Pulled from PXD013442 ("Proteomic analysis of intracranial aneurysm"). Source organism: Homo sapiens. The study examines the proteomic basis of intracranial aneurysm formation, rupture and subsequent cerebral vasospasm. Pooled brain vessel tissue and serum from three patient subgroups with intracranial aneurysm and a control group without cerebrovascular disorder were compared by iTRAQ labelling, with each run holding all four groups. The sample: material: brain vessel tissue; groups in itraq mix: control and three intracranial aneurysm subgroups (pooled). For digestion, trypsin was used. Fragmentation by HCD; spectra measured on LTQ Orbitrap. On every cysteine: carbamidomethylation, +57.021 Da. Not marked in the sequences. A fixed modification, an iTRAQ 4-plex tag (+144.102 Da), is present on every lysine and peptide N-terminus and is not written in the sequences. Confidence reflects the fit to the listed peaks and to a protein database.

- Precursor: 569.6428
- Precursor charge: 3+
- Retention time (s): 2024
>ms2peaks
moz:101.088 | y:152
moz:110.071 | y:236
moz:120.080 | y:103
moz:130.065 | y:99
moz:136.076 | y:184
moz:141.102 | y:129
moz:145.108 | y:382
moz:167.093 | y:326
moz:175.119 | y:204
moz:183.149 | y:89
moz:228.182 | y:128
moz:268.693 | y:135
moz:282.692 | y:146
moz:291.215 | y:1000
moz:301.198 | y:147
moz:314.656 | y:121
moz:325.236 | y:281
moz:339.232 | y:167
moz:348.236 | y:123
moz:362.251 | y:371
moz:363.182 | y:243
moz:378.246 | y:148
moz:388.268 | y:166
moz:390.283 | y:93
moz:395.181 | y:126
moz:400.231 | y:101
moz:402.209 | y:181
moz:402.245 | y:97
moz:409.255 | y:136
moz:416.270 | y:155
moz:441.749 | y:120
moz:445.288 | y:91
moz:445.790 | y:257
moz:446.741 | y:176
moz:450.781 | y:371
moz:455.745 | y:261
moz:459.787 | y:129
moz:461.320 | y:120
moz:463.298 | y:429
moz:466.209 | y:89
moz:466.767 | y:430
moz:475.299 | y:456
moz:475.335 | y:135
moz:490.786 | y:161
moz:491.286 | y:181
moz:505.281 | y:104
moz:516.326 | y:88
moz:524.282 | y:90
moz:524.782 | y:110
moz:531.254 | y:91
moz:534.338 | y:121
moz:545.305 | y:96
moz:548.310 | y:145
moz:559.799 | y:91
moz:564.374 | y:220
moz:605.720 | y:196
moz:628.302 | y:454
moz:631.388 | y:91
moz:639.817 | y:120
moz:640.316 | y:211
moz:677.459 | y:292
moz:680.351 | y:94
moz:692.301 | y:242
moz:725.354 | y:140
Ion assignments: {"y1 +R": 175.119, "y4 +SM[Oxidation]G": 466.209, "y6 +PE": 692.301, "y7 2+ +P": 395.181, "b2 +FK": 564.374, "b2 2+": 282.692, "b3 +I": 677.459, "b3 2+": 339.232, "b5 2+ +PG": 416.270, "b6 2+ +S": 459.787, "y4-CH4SO": 402.209, "y5-CH4SO": 531.254, "y6-CH4SO": 628.302, "y7-CH4SO": 725.354, "y7-CH4SO 2+": 363.182, "b6-H2O 2+": 450.781, "precursor-CH4SO 3+": 548.310, "Imm-F": 120.080, "cleaved tag": 145.108}
Peptide call: FKIPGSPPESM[Oxidation]GR
Chance of being right: 99%
Other candidates: -
Modifications: oxidation on M11
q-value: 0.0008
Protein match: Rab GDP dissociation inhibitor beta (GDI2, P50395)
Position in protein: 56-68
Taxon: Homo sapiens
Neutral mass: 1705.907 Da